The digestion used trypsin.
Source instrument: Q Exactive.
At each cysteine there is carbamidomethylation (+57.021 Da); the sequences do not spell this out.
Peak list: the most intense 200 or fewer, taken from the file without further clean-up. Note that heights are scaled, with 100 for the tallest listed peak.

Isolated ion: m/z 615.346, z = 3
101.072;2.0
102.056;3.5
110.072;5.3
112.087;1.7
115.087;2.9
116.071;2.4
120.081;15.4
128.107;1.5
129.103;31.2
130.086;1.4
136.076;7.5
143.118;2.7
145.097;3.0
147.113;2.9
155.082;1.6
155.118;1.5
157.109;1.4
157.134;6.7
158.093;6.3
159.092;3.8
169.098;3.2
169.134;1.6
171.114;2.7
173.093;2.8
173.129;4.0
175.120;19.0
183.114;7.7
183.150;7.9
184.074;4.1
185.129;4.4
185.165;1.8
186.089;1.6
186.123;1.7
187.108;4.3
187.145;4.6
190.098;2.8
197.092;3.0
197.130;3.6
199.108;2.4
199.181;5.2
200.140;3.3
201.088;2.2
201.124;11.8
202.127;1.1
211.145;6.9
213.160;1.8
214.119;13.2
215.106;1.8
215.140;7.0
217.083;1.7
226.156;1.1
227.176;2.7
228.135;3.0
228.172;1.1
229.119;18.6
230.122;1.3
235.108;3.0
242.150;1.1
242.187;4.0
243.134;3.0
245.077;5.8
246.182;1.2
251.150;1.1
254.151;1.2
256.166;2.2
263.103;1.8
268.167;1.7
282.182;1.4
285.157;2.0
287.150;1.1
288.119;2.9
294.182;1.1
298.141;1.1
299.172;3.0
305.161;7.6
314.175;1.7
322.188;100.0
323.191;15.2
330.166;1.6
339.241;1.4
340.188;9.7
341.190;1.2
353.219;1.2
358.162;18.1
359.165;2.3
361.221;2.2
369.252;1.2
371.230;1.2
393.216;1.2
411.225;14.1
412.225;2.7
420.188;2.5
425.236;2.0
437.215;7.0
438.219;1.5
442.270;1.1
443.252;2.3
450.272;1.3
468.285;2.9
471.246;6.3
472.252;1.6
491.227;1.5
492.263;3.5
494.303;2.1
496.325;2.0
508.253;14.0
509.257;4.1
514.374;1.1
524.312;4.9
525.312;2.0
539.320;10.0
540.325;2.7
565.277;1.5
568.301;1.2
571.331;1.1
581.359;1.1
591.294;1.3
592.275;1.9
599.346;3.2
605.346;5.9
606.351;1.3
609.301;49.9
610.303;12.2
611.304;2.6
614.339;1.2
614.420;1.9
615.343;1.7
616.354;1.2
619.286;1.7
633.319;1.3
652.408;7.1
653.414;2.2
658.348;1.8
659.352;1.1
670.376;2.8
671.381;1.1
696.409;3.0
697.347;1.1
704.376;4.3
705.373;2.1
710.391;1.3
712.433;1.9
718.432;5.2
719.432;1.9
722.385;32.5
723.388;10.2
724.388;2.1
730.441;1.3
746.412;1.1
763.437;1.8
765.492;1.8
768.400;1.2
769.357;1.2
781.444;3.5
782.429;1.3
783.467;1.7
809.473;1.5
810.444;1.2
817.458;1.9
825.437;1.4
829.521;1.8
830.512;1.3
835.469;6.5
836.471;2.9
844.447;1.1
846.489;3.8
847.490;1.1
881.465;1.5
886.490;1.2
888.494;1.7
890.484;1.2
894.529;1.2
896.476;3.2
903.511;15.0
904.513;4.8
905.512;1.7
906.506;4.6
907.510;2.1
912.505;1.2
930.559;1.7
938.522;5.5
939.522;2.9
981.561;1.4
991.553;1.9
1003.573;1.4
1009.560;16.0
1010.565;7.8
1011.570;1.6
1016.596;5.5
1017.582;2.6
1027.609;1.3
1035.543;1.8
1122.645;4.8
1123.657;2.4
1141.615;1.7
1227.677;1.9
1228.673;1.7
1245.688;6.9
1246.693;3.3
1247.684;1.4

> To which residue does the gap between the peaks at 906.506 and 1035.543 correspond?
The spacing of 129.037 matches glutamate (E), whose residue mass is 129.043.

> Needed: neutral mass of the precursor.
With 1.00728 as the proton mass, (m/z − 1.00728) × 3 = 1843.016 Da.

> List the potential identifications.
LDELKPLEALLTADFR
Confidence in the match: 99%

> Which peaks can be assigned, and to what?
102.056 is immonium E, 112.087 is immonium R-NH3, 120.081 is immonium F, 145.097 is TA-CO internal, 155.082 is TA-H2O internal, 157.109 is y1-H2O, 157.134 is AL-CO internal, 158.093 is y1-NH3, 173.093 is TA internal, 175.120 is y1, 183.150 is PL-CO internal, 185.129 is AL internal, 187.145 is LT-CO internal, 197.130 is LT-H2O internal, 199.181 is LL-CO internal, 201.088 is EA internal, 201.124 is a2, 202.127 is a2 isotope, 211.145 is PL internal, 215.140 is LT internal, 217.083 is DE-CO internal, 226.156 is KP internal, 227.176 is LL internal, 229.119 is b2, 230.122 is b2 isotope, 235.108 is DF-CO internal, 242.187 is LK internal, 243.134 is EL internal, 245.077 is DE internal, 263.103 is DF internal, 288.119 is TAD internal, 305.161 is y2-NH3, 322.188 is y2, 323.191 is y2 isotope, 330.166 is a3, 339.241 is LKP internal, 340.188 is b6-NH3^2+, 353.219 is ELK-H2O internal, 358.162 is b3, 359.165 is b3 isotope, 371.230 is ELK internal, 411.225 is PLEA internal, 412.225 is PLEA internal isotope, 420.188 is y3-NH3, 437.215 is y3, 438.219 is y3 isotope, 443.252 is a4, 468.285 is ELKP internal, 471.246 is b4, 472.252 is b4 isotope, 491.227 is y4-NH3, 508.253 is y4, 509.257 is y4 isotope, 524.312 is PLEAL internal, 525.312 is PLEAL internal isotope, 591.294 is y5-H2O, 592.275 is y5-NH3, 599.346 is b5, 609.301 is y5, 610.303 is y5 isotope, 611.304 is y5 2nd isotope, 615.343 is precursor^3+, 704.376 is y6-H2O, 705.373 is y6-H2O isotope, 722.385 is y6, 723.388 is y6 isotope, 724.388 is y6 2nd isotope, 809.473 is b7, 817.458 is y7-H2O, 835.469 is y7, 836.471 is y7 isotope, 888.494 is y8-H2O, 906.506 is y8, 907.510 is y8 isotope, 938.522 is b8, 939.522 is b8 isotope, 981.561 is a9, 991.553 is b9-H2O, 1009.560 is b9, 1010.565 is b9 isotope, 1011.570 is b9 2nd isotope, 1035.543 is y9, 1122.645 is b10, 1123.657 is b10 isotope, 1227.677 is y11-H2O, 1228.673 is y11-H2O isotope, 1245.688 is y11, 1246.693 is y11 isotope

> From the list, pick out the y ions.
y1, y2, y3, y4, y5, y6, y7, y8, y9 and y11.